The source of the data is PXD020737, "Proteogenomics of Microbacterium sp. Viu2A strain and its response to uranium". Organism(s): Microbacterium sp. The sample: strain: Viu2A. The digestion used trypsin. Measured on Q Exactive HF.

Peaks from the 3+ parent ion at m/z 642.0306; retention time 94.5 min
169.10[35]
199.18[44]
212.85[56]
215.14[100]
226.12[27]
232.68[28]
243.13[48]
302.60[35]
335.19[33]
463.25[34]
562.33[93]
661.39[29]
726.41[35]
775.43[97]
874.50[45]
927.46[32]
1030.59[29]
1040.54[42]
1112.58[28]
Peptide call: LLEEAGLPAGVVNVVQTSK, 90%
PTMs: none
Elemental formula: C85H146N22O28
Monoisotopic mass: 1923.0677 Da
Precursor mass error: +1.2 ppm
Share of listed intensity explained: 75%
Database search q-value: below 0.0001
From protein: NAD-dependent succinate-semialdehyde dehydrogenase (NMQ05_14295, A0ACD4B3R4)
Residues the ladder does not order: L1-L7, P8-A9, G10-V11, T17-K19
Assigned peaks: 335.19 [y3+], 463.25 [y4+], 562.33 [y5+], 661.39 [y6+], 775.43 [y7+], 874.50 [y8+], 1030.59 [y10+], 726.41 [b7+], 199.18 [a2+], 169.10 [PA internal], 215.14 [LE-CO internal], 226.12 [PAG internal], 243.13 [LE internal]